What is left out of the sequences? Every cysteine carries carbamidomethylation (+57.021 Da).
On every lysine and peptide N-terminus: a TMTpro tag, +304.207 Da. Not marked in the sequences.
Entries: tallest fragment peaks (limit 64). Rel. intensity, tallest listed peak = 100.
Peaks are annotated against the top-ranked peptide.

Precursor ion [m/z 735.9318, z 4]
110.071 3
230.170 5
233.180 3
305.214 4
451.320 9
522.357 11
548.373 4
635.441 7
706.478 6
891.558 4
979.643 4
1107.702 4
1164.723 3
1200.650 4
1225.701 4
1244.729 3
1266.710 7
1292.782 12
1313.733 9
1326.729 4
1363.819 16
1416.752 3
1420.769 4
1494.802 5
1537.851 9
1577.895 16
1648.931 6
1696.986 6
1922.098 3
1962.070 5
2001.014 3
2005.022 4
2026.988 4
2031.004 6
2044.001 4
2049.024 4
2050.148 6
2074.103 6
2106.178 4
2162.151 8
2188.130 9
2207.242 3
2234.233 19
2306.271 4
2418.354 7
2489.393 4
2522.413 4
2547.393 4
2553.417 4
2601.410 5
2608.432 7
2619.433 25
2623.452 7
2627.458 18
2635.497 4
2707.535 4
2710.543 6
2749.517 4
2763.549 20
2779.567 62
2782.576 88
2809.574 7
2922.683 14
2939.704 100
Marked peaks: none
Putative peptide: no peptide assigned
Neutral mass: 2939.698 Da

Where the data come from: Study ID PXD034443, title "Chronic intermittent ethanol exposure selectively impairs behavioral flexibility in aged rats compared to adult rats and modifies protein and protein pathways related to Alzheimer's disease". The sample comes from Rattus norvegicus. Sample details: material: hippocampus; time: aged (70 weeks old at start); tmt mix: ethanol gavage and water gavage rats; fraction: 12. Enzyme: trypsin. The mass spectrometer was Q Exactive HF.